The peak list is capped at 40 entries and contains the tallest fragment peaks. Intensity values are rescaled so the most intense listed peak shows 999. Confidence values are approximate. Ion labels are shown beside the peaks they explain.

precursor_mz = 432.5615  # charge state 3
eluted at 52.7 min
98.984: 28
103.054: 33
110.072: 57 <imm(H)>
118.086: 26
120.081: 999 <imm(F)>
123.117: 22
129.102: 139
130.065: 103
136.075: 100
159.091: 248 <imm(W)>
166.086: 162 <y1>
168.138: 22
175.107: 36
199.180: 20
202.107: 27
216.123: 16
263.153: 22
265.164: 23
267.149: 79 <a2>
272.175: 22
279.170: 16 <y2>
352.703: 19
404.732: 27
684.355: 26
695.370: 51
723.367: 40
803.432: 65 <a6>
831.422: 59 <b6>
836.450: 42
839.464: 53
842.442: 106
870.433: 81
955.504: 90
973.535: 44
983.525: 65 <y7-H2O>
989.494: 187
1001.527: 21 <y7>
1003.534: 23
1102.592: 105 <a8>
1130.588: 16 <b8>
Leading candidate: FFKDRHWLF
ID confidence: 99%
Alternative assignments: nothing close
Molecular formula: C66H86N16O12; Precursor mass error: +1.2 ppm; Share of listed intensity explained: 57%; Bonds covered: 4 of 8; Observed mass: 1294.663 Da

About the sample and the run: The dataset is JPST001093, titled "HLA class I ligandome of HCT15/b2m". Organism: Homo sapiens. The peptides were analyzed without enzymatic digestion. Acquisition instrument: Q Exactive.